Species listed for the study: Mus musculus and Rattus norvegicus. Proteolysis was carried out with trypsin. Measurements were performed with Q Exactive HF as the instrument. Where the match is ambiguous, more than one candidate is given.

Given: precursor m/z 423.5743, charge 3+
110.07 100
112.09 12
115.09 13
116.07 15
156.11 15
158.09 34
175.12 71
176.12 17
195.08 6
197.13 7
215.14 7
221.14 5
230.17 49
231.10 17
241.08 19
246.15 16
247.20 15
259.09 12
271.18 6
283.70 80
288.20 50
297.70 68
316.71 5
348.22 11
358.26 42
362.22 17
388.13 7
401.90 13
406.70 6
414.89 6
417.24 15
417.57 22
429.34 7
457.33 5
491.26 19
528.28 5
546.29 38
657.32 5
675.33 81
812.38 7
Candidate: [+229.1629]-KVHEEEIR
Estimated probability: 95%
Mods: a TMT 6/10/11-plex tag on the N-terminus | Monoisotopic mass: 1267.7087 Da | Error: -6.0 ppm | Intensity explained: 76%
Peak assignments: [(175.12, "y1+"), (288.20, "y2+"), (417.24, "y3+"), (546.29, "y4+"), (675.33, "y5+"), (812.38, "y6+"), (406.70, "y6++"), (358.26, "b1+"), (457.33, "b2+"), (297.70, "b3++"), (362.22, "b4++"), (491.26, "b6++"), (158.09, "y1-NH3+"), (271.18, "y2-NH3+"), (528.28, "y4-H2O+"), (657.32, "y5-H2O+"), (429.34, "a2+"), (417.57, "parent-H2O+++"), (231.10, "internal EE-CO"), (241.08, "internal EE-H2O"), (259.09, "internal EE"), (388.13, "internal EEE"), (110.07, "imm H"), (112.09, "imm R-NH3"), (230.17, "cleaved tag")]